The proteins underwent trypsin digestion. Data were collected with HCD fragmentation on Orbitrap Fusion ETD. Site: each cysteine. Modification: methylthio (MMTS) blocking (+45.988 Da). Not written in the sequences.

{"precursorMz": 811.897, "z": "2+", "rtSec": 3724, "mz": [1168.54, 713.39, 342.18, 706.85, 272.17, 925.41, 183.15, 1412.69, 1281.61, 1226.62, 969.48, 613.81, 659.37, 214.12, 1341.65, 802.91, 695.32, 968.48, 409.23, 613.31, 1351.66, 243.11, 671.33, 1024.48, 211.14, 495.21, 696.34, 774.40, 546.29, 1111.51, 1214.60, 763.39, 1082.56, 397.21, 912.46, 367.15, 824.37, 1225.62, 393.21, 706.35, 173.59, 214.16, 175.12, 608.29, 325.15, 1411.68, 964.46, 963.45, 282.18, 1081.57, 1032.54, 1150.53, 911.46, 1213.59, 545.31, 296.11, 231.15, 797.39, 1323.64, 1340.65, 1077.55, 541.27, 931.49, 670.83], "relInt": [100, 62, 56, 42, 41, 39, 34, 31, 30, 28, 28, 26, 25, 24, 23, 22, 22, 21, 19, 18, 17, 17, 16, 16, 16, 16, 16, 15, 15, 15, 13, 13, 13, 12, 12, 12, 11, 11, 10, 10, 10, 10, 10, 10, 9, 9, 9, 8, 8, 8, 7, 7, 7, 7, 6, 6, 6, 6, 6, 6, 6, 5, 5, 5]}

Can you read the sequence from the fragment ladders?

With a charge of 2+, the precursor at m/z 811.897 amounts to 1621.779 Da as a neutral molecule.

y-ion series, C-terminus onward, starting at 19.018 (water plus a proton):
y2 296.11: +277.09 = tentatively C(+45.99) + K, or N + Y, order unknown
y3 367.15: +71.04 = A
y4 495.21: +128.06 = Q
y5 608.29: +113.08 = L/I
y6 695.32: +87.03 = S
y7 824.37: +129.05 = E
y8 925.41: +101.04 = T
y9 1024.48: +99.07 = V
y10 1111.51: +87.03 = S
y11 1168.54: +57.03 = G
y12 1281.61: +113.07 = L/I
From the last y ion up to MH+: 341.18 = a gap that this step does not resolve

b-ion series, N-terminus onward, starting at 1.007 (a proton):
b2 214.12: +213.11 = tentatively G + R, or N + V, order unknown
b3 342.18: +128.06 = Q

Combined: [213.11]QLGSVTESLQA[277.09]. These steps give only the mass of each gap. L = Leu or Ile.

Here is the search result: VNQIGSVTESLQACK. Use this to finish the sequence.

VN accounts for the 213.11 gap (calc. 213.111).
C[Methylthio]K accounts for the 277.09 gap (calc. 277.092).
Total: 1621.780 Da calculated, 1621.779 Da from the precursor.

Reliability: very likely
Next best: VNQIGSVTESIQACK [long shot]
Ion assignments, assuming the first: 296.11 [y2+], 367.15 [y3+], 495.21 [y4+], 608.29 [y5+], 695.32 [y6+], 824.37 [y7+], 925.41 [y8+], 1024.48 [y9+], 1111.51 [y10+], 1168.54 [y11+], 1281.61 [y12+], 214.12 [b2+], 342.18 [b3+], 1150.53 [y11-H2O+], 696.34 [y13-H2O++], 325.15 [b3-NH3+]